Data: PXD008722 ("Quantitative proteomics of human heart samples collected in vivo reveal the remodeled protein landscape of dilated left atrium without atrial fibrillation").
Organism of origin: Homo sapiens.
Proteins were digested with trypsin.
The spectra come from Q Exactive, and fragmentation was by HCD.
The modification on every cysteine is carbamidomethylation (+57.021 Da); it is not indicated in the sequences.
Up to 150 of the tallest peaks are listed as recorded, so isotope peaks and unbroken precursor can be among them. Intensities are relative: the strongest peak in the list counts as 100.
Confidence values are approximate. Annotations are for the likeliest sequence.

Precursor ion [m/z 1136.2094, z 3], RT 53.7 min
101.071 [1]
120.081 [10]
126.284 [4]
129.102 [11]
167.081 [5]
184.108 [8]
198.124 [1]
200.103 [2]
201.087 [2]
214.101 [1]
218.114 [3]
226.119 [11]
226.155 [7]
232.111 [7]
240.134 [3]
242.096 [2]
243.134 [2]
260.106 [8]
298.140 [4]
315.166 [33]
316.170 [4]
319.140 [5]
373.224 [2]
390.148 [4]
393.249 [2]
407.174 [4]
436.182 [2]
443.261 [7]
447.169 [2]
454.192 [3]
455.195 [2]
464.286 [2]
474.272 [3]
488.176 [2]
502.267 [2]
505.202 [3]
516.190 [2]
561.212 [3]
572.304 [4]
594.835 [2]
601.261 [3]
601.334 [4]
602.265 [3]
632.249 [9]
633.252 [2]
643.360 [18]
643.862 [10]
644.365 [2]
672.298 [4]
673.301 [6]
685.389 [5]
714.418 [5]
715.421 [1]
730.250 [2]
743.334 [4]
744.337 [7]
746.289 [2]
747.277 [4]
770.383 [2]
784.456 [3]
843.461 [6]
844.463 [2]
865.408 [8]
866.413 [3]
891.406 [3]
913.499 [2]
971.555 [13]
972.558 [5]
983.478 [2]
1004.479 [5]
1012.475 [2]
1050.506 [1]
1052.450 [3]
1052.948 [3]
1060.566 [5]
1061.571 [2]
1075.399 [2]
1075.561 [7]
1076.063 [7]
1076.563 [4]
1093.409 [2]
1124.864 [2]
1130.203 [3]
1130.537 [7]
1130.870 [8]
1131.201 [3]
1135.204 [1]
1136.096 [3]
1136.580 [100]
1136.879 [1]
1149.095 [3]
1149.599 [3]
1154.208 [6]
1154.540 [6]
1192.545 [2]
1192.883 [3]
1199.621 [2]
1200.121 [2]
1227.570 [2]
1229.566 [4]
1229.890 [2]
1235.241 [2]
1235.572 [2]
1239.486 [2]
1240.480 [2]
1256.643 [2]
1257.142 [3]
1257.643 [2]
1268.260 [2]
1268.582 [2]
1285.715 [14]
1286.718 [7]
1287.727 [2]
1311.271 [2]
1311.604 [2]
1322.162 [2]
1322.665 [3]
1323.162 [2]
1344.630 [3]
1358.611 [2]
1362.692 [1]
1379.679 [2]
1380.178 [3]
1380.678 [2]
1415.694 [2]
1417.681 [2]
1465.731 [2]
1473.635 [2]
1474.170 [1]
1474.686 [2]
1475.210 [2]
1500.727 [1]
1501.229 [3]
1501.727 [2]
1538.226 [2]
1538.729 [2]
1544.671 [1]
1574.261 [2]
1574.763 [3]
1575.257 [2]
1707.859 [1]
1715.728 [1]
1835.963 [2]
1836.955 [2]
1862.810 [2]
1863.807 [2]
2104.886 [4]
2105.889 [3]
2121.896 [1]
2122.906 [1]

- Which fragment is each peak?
  a1+ (101.07) | imm(F) (120.08) | internal PQ-CO (198.12) | y2-H2O+ (200.10) | y2-NH3+ (201.09) | y2+ (218.11) | internal PQ (226.12) | internal PK (226.16) | a2+ (232.11) | b2-H2O+ (242.10) | internal IE (243.13) | b2+ (260.11) | y3-NH3+ (298.14) | y3+ (315.17) | y3+ isotope (316.17) | internal FGN (319.14) | internal PKF (373.22) | b3-NH3+ (390.15) | b3+ (407.17) | y4+ (443.26) | b4-NH3+ (447.17) | internal PTFK (474.27) | internal PKFE (502.27) | b5-NH3+ (561.21) | y5+ (572.30) | y10++ (594.84) | internal PKFEV (601.33) | b6-NH3+ (632.25) | b6-NH3+ isotope (633.25) | y11++ (643.36) | y11++ isotope (643.86) | y11++ 2nd isotope (644.37) | y6+ (685.39) | internal PKFEVI (714.42) | internal PKFEVI isotope (715.42) | b7-H2O+ (746.29) | b7-NH3+ (747.28) | y7+ (784.46) | y8+ (913.50) | b18-H2O++ (1052.45) | b18-H2O++ isotope (1052.95) | y9+ (1060.57) | y9+ isotope (1061.57) | y18++ (1075.56) | y18++ isotope (1076.06) | y18++ 2nd isotope (1076.56) | b10-NH3+ (1093.41) | precursor-H2O+++ (1130.20) | precursor-NH3+++ (1130.54) | precursor-NH3+++ isotope (1130.87) | precursor-NH3+++ 2nd isotope (1131.20) | y19++ (1149.10) | y19++ isotope (1149.60) | y20++ (1199.62) | y20++ isotope (1200.12) | b11-H2O+ (1239.49) | b11-H2O+ isotope (1240.48) | y21++ (1256.64) | y21++ isotope (1257.14) | y21++ 2nd isotope (1257.64) | y11+ (1285.72) | y11+ isotope (1286.72) | y11+ 2nd isotope (1287.73) | y22++ (1322.16) | y22++ isotope (1322.67) | y22++ 2nd isotope (1323.16) | y23++ (1379.68) | y23++ isotope (1380.18) | y23++ 2nd isotope (1380.68) | b25-NH3++ (1474.17) | y26++ (1500.73) | y26++ isotope (1501.23) | y26++ 2nd isotope (1501.73) | b26-NH3++ (1538.23) | b26-NH3++ isotope (1538.73) | y27++ (1574.26) | y27++ isotope (1574.76) | y27++ 2nd isotope (1575.26) | b18-NH3+ (2104.89) | b18-NH3+ isotope (2105.89) | b18+ (2121.90) | b18+ isotope (2122.91)

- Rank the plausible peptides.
  #1 QMFGNADMNTFPTFKFEDPKFEVIEKPQA 99%

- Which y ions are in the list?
  y2, y3, y4, y5, y6, y7, y8, y9, y10, y11, y18, y19, y20, y21, y22, y23, y26 and y27.

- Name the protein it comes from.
  ATP synthase peripheral stalk subunit F6, mitochondrial (ATP5PF, P18859), residues 80 to 108.